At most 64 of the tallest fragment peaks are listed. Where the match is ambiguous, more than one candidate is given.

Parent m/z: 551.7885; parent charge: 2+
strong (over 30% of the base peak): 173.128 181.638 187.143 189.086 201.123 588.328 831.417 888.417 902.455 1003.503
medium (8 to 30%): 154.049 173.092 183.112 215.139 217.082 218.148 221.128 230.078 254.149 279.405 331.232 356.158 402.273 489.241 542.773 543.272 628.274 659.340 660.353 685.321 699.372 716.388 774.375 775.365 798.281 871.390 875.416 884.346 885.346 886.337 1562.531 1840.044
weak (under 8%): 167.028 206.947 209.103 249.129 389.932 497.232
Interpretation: VTADQGEALAK
Chance of being right: 0.99
Modifications: none
Monoisotopic mass: 1101.5666 Da
Precursor mass error: -3.8 ppm
Cleavages seen: 8 of 10
Protein: Ras-related protein SEC4 (SEC4, P07560)
Species: Saccharomyces cerevisiae
Neutral mass: 1101.562 Da
Specificity: one end was not made by the enzyme
Interpreted peaks: y2 (218.148), y3 (331.232), y4 (402.273), y6 (588.328), y7 (716.388), y8 (831.417), y9 (902.455), y10 (1003.503), b2 (201.123), y7-NH3 (699.372), b2-H2O (183.112), b3-H2O (254.149), b5-H2O (497.232), a2 (173.128), precursor-NH3^2+ (543.272), int(TA) (173.092)

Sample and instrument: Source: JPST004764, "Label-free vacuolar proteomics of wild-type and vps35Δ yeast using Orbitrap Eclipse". The sample derives from Saccharomyces cerevisiae. Protease for the digest: trypsin. Spectra were recorded on Orbitrap Eclipse using HCD fragmentation.